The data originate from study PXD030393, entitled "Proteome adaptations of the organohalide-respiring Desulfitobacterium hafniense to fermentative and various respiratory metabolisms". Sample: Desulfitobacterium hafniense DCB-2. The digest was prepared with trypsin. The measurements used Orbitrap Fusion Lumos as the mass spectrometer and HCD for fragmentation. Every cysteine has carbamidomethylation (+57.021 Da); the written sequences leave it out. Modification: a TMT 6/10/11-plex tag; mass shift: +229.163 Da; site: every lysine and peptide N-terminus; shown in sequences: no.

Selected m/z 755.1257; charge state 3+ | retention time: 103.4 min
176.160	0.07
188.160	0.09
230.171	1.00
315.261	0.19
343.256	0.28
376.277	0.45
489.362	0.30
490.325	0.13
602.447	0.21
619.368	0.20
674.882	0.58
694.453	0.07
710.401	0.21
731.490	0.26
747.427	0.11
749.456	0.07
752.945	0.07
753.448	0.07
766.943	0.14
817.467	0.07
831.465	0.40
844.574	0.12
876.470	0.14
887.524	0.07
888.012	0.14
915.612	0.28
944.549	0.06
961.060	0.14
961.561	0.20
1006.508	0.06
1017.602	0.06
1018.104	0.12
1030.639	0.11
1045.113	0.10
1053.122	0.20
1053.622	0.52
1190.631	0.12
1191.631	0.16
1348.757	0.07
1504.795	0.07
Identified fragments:
m/z 376.28: y1
m/z 489.36: y2
m/z 602.45: y3
m/z 731.49: y4
m/z 844.57: y5
m/z 915.61: y6
m/z 1030.64: y7
m/z 694.45: y8(2+)
m/z 887.52: y11(2+)
m/z 961.06: y12(2+)
m/z 343.26: b1
m/z 490.33: b2
m/z 619.37: b3
m/z 747.43: b4
m/z 876.47: b5
m/z 1348.76: b7
m/z 674.88: b7(2+)
m/z 710.40: b8(2+)
m/z 766.94: b9(2+)
m/z 831.47: b10(2+)
m/z 888.01: b11(2+)
m/z 944.55: b12(2+)
m/z 315.26: a1
m/z 749.46: precursor-NH3(3+)
m/z 230.17: intact tag
m/z 961.56: y12(2+) iso1
Candidates: {"LFEQEKDAIEIIK": "confident"}
Calculated monoisotopic mass: 2262.3444 Da
Matched intensity: 77%
Cleavages seen: 12 of 12
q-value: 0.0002
Protein: Phosphate transport regulator (Dhaf_4359, B8FVG2)
Position in protein: 166-178
Species: Desulfitobacterium hafniense